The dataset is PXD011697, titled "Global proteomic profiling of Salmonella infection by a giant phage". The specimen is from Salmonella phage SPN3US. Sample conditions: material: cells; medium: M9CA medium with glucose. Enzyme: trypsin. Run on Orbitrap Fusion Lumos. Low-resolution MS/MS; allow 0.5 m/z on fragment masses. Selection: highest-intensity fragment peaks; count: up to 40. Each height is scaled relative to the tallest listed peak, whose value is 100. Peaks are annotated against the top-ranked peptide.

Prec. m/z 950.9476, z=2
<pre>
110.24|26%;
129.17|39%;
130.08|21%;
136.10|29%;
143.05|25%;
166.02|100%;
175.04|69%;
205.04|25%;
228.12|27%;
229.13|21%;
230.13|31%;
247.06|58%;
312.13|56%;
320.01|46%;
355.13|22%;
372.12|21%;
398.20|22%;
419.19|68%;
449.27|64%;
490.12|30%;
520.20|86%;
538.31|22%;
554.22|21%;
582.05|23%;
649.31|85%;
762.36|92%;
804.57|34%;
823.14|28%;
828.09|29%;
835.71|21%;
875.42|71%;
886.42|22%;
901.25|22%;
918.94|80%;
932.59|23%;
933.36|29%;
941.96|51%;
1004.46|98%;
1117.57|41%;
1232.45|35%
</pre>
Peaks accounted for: 175.04 -> y(1) +R, 312.13 -> y(2) +H, 449.27 -> y(3) +H, 520.20 -> y(4) +A, 649.31 -> y(5) +E, 762.36 -> y(6) +I, 875.42 -> y(7) +I, 1004.46 -> y(8) +E, 1117.57 -> y(9) +I, 1232.45 -> y(10) +D, 828.09 -> y(14)^2, 901.25 -> y(15)^2 +M[+15.9949], 247.06 -> b(2) +VM[+15.9949], 419.19 -> b(4) +GD, 582.05 -> b(5) +Y, 554.22 -> a(5), 941.96 -> precursor-H2O^2, 136.10 -> imm. Y
Sequence: VM[+15.9949]GDYSDIEIIEAHHR [secure]
PTMs: oxidation on M2; Formula: C81H125N23O28S; Theoretical neutral mass: 1899.8785 Da; Bond coverage: 14 of 15; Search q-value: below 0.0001; Measured neutral mass: 1899.881 Da